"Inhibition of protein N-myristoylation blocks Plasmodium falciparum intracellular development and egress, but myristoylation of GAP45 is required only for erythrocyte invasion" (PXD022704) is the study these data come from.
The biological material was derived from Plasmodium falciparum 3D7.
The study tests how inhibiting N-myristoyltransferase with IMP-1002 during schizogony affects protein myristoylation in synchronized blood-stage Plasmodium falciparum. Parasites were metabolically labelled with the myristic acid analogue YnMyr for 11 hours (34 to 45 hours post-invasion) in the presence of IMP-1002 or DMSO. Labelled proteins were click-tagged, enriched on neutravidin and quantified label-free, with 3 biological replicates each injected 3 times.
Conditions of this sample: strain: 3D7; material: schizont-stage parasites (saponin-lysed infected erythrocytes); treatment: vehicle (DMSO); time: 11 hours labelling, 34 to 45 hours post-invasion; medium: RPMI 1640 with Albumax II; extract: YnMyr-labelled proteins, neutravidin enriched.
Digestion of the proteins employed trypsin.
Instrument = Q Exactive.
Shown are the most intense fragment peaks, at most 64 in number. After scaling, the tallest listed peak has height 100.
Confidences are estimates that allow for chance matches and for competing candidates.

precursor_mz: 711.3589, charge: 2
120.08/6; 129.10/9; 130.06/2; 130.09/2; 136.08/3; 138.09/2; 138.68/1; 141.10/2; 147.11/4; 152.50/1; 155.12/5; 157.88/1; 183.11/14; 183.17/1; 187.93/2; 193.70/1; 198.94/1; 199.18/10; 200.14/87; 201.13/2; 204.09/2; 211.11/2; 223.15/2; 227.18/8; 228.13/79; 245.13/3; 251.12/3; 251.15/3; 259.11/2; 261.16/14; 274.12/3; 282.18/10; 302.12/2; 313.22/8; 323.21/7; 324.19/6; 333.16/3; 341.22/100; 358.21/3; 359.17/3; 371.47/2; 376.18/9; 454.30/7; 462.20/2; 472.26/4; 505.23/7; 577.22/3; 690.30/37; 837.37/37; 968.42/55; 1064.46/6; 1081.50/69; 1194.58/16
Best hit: NLIIMFGQEDNK (prob. 99%)
Calculated monoisotopic mass: 1420.7021 Da; Precursor mass error: +0.8 ppm; Share of listed intensity explained: 89%; Cleavages seen: 9 of 11; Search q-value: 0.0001; Source protein: Merozoite surface protein 7 (PF3D7_1335100, Q8IDX8); Protein positions: 266-277; Protein's organism: Plasmodium falciparum; Order not shown by the fragments: N1-L2, G7-Q8
What each peak is:
120.08	imm. F
129.10	y1-H2O
130.09	y1-NH3
147.11	y1
199.18	int LI-CO
200.14	a2
211.11	b2-NH3
227.18	int LI
228.13	b2
245.13	int IM
261.16	y2
313.22	a3
323.21	b3-H2O
324.19	b3-NH3
333.16	int FGQ
341.22	b3
358.21	int IIM
376.18	y3
454.30	b4
462.20	int FGQE
505.23	y4
690.30	y6
837.37	y7
968.42	y8
1064.46	y9-NH3
1081.50	y9
1194.58	y10